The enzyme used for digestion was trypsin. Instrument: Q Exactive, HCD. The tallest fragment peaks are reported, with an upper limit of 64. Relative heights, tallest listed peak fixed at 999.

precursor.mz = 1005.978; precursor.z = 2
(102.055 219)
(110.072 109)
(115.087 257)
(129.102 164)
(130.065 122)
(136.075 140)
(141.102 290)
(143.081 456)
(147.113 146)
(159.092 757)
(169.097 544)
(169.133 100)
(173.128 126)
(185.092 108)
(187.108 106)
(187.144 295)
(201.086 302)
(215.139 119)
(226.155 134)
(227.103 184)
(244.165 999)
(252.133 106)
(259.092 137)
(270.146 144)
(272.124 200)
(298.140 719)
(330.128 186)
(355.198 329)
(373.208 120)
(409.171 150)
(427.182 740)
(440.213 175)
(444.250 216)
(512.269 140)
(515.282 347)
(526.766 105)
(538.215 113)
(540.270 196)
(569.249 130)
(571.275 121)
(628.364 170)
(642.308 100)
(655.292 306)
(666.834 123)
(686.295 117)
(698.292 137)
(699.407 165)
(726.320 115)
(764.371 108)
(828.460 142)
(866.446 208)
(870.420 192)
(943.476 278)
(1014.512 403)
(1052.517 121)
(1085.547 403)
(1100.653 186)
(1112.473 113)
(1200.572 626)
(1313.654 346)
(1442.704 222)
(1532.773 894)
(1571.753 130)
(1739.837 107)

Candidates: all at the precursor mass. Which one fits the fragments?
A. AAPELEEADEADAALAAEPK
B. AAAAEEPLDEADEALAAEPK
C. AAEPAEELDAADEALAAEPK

C, namely AAEPAEELDAADEALAAEPK. How many b and y ions match? 10 for A, 11 for B and 21 for C.

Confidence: 99%
Peak labels: 102.055 Imm-E, 115.087 a2, 129.102 y1-18, 141.102 int. PA-28, 143.081 b2, 147.113 y1, 169.097 int. PA, 201.086 int. AE, 226.155 y2-18, 227.103 int. EP, 244.165 y2, 259.092 int. EE, 272.124 b3, 298.140 int. AEP, 330.128 int. AEE, 355.198 y3-18, 373.208 y3, 427.182 int. EPAE, 440.213 b5, 444.250 y4, 515.282 y5, 540.270 int. PAEEL, 569.249 b6, 628.364 y6, 655.292 int. PAEELD, 698.292 b7, 699.407 y7, 870.420 y17^2, 943.476 y9, 1014.512 y10, 1085.547 y11, 1200.572 y12, 1313.654 y13, 1442.704 y14, 1571.753 y15, 1739.837 y17